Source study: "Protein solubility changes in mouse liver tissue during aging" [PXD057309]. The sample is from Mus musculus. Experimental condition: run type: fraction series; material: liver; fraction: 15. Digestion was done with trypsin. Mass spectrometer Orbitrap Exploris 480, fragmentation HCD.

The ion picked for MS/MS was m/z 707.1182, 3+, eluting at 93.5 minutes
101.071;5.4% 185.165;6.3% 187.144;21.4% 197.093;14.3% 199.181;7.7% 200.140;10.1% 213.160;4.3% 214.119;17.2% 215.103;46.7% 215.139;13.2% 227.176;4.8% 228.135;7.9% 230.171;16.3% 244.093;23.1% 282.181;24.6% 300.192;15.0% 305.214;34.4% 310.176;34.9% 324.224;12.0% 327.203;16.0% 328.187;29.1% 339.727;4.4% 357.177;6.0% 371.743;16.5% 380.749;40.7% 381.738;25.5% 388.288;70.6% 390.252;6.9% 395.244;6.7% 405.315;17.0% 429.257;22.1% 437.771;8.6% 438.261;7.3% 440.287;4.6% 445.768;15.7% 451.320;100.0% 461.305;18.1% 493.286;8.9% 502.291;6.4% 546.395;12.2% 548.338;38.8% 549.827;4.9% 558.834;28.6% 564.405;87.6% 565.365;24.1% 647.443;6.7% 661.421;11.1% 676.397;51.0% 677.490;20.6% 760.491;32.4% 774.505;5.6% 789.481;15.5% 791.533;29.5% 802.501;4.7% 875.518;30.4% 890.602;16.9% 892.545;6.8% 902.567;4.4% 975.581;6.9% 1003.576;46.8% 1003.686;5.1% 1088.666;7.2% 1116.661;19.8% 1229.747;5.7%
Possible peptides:
* (ac)-ATLK(tmtpro)DQLIVNLLK(tmtpro) - almost certain, 99%
Modified residues: acetylation on the N-terminus, a TMTpro tag on K4 and a TMTpro tag on K13
Chemical formula: C85[13C]14H173N19[15N]4O26
Mass error: +2.6 ppm
Explained intensity: 79%
Bonds covered: 11 of 12
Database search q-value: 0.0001
Organism: Mus musculus
Residues whose order the peaks leave open: A1-T2
Explained peaks: 101.07: imm Q, 185.17: int(IV-CO), 187.14: int(TL-CO), 197.09: b2-H2O, 199.18: int(LI-CO), 200.14: int(NL-CO), 213.16: int(IV), 214.12: int(VN), 215.10: b2, 215.14: int(TL), 227.18: int(LI), 228.14: int(NL), 244.09: int(DQ), 300.19: a3, 305.21: tag ion, 310.18: b3-H2O, 327.20: int(IVN), 328.19: b3, 357.18: int(DQL), 371.74: b4-H2O++, 380.75: b4++, 429.26: b5-H2O++, 438.26: b5++, 440.29: int(LIVN), 451.32: y1, 493.29: b6-H2O++, 502.29: b6++, 546.40: y2-H2O, 548.34: int(K(tmtpro)D), 549.83: b7-H2O++, 558.83: b7++, 564.41: y2, 647.44: int(TLK(tmtpro)), 661.42: int(LK(tmtpro)D), 676.40: int(K(tmtpro)DQ), 677.49: y3, 760.49: b4, 774.51: y4-NH3, 789.48: int(LK(tmtpro)DQ), 791.53: y4, 875.52: b5, 890.60: y5, 975.58: a6, 1003.58: b6, 1003.69: y6, 1088.67: a7, 1116.66: b7, 1229.75: b8